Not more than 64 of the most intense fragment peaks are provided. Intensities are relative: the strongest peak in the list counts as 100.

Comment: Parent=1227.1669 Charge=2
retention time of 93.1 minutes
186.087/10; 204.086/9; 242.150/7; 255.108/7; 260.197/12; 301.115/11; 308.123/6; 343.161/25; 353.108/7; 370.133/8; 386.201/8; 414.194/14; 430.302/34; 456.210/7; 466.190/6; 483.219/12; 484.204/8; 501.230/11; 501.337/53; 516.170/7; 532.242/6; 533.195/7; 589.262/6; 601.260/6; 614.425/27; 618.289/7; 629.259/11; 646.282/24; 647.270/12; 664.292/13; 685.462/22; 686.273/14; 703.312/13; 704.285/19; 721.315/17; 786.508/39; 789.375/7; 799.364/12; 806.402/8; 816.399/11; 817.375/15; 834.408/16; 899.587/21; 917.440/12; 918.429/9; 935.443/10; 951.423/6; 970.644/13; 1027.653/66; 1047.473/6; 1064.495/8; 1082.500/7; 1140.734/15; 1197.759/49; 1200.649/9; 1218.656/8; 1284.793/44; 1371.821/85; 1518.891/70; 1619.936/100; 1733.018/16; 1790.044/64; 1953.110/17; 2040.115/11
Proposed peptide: LDNASYGLTFSSGLGAITAIAGLLK
Confidence in the match: 99%
Molecular formula: C111H181N27O35 | Explained intensity: 88% | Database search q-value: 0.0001 | From protein: cystathionine gamma-lyase (PSYICH_LOCUS1397, A0A9P0CIG1) | Order not fixed by the main ion series: L1-N3, G22-L23, L24-K25
Peak assignments: 186.087 internal-NA, 242.150 internal-LGA, 260.197 y2, 301.115 internal-DNA, 308.123 internal-SYG, 343.161 b3, 386.201 a4, 414.194 b4, 430.302 y4, 483.219 b5-H2O, 484.204 b5-NH3, 501.230 b5, 501.337 y5, 614.425 y6, 646.282 b6-H2O, 647.270 b6-NH3, 664.292 b6, 685.462 y7, 703.312 b7-H2O, 704.285 b7-NH3, 721.315 b7, 786.508 y8, 806.402 a8, 816.399 b8-H2O, 817.375 b8-NH3, 834.408 b8, 899.587 y9, 917.440 b9-H2O, 918.429 b9-NH3, 935.443 b9, 970.644 y10, 1027.653 y11, 1064.495 b10-H2O, 1082.500 b10, 1140.734 y12, 1197.759 y13, 1218.656 p-NH3++, 1284.793 y14, 1371.821 y15, 1518.891 y16, 1619.936 y17, 1733.018 y18, 1790.044 y19, 1953.110 y20, 2040.115 y21

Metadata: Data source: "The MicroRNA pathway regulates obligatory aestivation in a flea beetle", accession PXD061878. The sample analysed here came from Psylliodes chrysocephalus. Sample details: material: whole body, adult females (pool of 4). Proteolysis: trypsin. The instrument was Q Exactive, and the fragmentation method was HCD.